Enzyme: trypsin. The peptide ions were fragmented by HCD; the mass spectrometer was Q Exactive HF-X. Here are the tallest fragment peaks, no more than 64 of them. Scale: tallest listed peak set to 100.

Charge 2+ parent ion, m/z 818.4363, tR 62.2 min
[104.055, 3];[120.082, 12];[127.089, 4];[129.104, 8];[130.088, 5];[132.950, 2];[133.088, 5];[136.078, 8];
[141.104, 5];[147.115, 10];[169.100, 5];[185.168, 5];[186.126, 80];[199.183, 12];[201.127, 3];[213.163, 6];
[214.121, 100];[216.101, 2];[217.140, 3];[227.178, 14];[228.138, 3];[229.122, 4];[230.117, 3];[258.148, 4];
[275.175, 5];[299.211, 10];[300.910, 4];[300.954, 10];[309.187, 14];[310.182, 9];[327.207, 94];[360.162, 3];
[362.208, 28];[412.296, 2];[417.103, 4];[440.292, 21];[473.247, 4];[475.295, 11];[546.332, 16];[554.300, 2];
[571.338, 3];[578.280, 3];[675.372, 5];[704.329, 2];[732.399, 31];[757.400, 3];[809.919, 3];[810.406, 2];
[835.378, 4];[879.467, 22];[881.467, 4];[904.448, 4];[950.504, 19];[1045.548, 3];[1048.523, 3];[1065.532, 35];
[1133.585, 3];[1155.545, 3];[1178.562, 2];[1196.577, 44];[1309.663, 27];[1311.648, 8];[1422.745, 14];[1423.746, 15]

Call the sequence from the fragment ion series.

The 2+ precursor at m/z 818.4363 corresponds to a neutral mass of 1634.858 Da.

y ions in order from the C-terminus, measured from water plus a proton (19.018):
y1 147.115: +128.097 = K
y2 275.175: +128.060 = Q
y3 362.208: +87.033 = S
y4 475.295: +113.087 = L/I
y5 546.332: +71.037 = A
y6 675.372: +129.040 = E
y7 732.399: +57.027 = G
y8 879.467: +147.068 = F
y9 950.504: +71.037 = A
y10 1065.532: +115.028 = D
y11 1196.577: +131.045 = M
y12 1309.663: +113.086 = L/I
y13 1422.745: +113.082 = L/I
Last y -> MH+ (whole peptide): 213.12 = a gap that may be G + R, or N + V (this step gives no order)

From a start of one proton (1.007), the b ions read from the N-terminal end:
b2 214.121: +213.114 = a gap that may be G + R, or N + V (this step gives no order)
b3 327.207: +113.086 = L/I
b4 440.292: +113.085 = L/I
b5 571.338: +131.046 = M
b(n) 757.400: +186.062 = a gap that may be W, or A + D, or E + G (this step gives no order)

Sequence with mass gaps: [213.114]LLMDAFGEALSQK. Read L as L or I.

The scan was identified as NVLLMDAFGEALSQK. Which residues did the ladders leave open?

The gap of 213.114 is NV, calculated 213.111.
The whole peptide comes to 1634.834 Da, against 1634.858 measured.

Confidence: 0.99
Fragment ions: 104.055 immonium M, 120.082 immonium F, 129.104 y1-H2O, 130.088 y1-NH3, 147.115 y1, 185.168 int(VL-CO), 186.126 a2, 199.183 int(LL-CO), 201.127 int(LS), 213.163 int(VL), 214.121 b2, 216.101 int(SQ), 227.178 int(LL), 258.148 y2-NH3, 275.175 y2, 299.211 a3, 310.182 b3-NH3, 327.207 b3, 360.162 int(LMD), 362.208 y3, 412.296 a4, 440.292 b4, 473.247 int(LLMD), 475.295 y4, 546.332 y5, 571.338 b5, 675.372 y6, 732.399 y7, 757.400 b7, 809.919 p-NH3^2+, 879.467 y8, 950.504 y9, 1065.532 y10, 1178.562 y11-H2O, 1196.577 y11, 1309.663 y12, 1422.745 y13, 1423.746 y13 M+1